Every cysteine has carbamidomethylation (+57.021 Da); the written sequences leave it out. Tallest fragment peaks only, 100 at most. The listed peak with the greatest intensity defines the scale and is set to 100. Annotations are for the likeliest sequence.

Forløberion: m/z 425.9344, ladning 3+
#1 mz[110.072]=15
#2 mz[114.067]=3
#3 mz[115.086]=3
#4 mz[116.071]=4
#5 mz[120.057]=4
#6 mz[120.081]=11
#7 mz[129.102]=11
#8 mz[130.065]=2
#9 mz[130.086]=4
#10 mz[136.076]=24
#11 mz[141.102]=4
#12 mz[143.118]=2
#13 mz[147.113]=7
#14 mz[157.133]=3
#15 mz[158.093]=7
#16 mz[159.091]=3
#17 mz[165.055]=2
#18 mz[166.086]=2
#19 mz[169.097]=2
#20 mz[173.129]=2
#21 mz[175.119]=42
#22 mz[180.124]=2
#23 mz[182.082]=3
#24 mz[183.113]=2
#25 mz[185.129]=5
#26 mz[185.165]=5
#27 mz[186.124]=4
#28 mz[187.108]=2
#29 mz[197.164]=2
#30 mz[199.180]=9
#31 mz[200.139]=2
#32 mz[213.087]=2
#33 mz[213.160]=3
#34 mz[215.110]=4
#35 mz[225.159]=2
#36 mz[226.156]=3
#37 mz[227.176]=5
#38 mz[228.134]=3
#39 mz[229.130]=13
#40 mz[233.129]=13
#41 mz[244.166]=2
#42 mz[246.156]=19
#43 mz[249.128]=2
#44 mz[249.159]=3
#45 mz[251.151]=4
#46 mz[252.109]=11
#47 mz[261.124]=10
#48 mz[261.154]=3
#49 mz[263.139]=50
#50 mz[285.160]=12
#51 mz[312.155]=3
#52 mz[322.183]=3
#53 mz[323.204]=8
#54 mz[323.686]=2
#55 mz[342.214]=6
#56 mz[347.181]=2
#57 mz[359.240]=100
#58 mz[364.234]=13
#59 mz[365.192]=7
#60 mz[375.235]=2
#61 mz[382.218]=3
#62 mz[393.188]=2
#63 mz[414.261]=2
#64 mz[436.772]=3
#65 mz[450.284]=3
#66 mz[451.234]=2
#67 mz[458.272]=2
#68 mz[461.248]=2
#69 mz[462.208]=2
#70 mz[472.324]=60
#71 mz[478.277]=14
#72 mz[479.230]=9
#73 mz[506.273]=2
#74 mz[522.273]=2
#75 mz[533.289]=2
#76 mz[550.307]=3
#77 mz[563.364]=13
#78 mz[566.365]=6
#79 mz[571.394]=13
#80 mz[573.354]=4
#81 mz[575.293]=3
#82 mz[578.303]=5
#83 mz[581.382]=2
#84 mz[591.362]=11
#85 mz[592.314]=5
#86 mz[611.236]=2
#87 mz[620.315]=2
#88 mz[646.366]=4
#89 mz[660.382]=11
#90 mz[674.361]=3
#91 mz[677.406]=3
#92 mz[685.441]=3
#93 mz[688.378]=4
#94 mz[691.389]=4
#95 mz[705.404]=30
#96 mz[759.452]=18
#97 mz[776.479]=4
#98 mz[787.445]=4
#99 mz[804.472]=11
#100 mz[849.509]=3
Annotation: 359.240 = y3 | 472.324 = y4 | 175.119 = y1 | 705.404 = b6 | 246.156 = y2 | 110.072 = imm(H) | 478.277 = b4 | 364.234 = b3 | 563.364 = a5 | 229.130 = y2-NH3 | 571.394 = y5 | 591.362 = b5 | 804.472 = b7 | 252.109 = internal HN | 199.180 = a2 | 158.093 = y1-NH3 | 365.192 = internal IHN | 342.214 = y3-NH3 | 185.129 = internal LA | 185.165 = internal VI-CO | 227.176 = b2 | 688.378 = b6-NH3 | 573.354 = b5-H2O | 251.151 = internal IH | 787.445 = b7-NH3 | 776.479 = a7 | 157.133 = internal LA-CO | 677.406 = a6 | 450.284 = a4 | 228.134 = internal NL | 213.160 = internal VI | 685.441 = y6 | 200.139 = internal NL-CO | 461.248 = b4-NH3 | 180.124 = y3++
Top hit: LIHNLNVILAR
Est. probability: 0.99
Runners-up: n/a
PTMs: none | Molecular formula: C58H102N18O14 | Share of listed intensity explained: 58% | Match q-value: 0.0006 | From protein: Alpha-2-macroglobulin receptor-associated protein (Lrpap1, P55302) | Protein's organism: Mus musculus | Order not shown by the fragments: none

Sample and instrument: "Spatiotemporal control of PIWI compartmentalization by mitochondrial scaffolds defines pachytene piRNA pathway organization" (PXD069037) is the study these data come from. This sample is of Mus musculus origin. Conditions of this sample: material: testis; genotype: wild type; time: adult; extract: immunoprecipitate. Proteins were subjected to digestion with trypsin. Which instrument? Q Exactive. These are deconvoluted peaks, so an ion of higher charge, the precursor included, can appear at its 1+ m/z.